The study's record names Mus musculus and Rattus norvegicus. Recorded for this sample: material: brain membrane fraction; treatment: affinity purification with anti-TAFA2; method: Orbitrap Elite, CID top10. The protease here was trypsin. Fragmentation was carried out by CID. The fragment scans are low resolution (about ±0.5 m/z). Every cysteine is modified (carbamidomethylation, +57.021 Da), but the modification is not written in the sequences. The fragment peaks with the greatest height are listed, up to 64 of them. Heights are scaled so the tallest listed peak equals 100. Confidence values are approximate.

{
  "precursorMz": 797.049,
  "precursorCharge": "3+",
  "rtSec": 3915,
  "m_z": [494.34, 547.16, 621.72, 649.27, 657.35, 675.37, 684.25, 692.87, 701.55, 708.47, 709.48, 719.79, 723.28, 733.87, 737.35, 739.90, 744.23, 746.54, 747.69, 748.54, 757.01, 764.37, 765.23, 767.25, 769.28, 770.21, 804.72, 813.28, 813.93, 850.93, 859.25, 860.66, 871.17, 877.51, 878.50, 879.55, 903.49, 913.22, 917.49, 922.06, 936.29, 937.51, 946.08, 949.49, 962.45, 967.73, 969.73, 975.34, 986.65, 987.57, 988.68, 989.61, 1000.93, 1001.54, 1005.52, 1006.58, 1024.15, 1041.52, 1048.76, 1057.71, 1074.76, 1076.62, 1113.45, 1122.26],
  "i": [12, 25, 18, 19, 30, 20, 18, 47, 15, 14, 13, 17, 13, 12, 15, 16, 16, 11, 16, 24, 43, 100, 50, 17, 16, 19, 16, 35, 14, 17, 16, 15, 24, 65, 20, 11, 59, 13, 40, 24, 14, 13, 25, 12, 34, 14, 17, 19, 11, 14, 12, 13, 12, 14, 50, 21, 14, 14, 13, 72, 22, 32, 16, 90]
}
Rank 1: KAEAFQM(ox)YQEAAQLDM(ox)LLEK
Conf.: 0.99
Other candidates: nothing close
Modified residues: oxidation on M7 and oxidation on M16
Calculated monoisotopic mass: 2388.1341 Da
Share of listed intensity explained: 52%
Residues the ladder does not order: K1-F5, M7-Q9, M16-L17
Peak labels: 547.16 b5, 621.72 b10²⁺, 649.27 y5, 657.35 b11²⁺, 675.37 b6, 692.87 b12²⁺, 757.01 b13²⁺, 764.37 y6, 765.23 y6 M+1, 813.28 b14²⁺, 871.17 b15²⁺, 877.51 y7, 878.50 y7 M+1, 922.06 y15²⁺, 1000.93 b17²⁺, 1005.52 y8, 1006.58 y8 M+1, 1057.71 b18²⁺, 1076.62 y9, 1113.45 b9, 1122.26 b19²⁺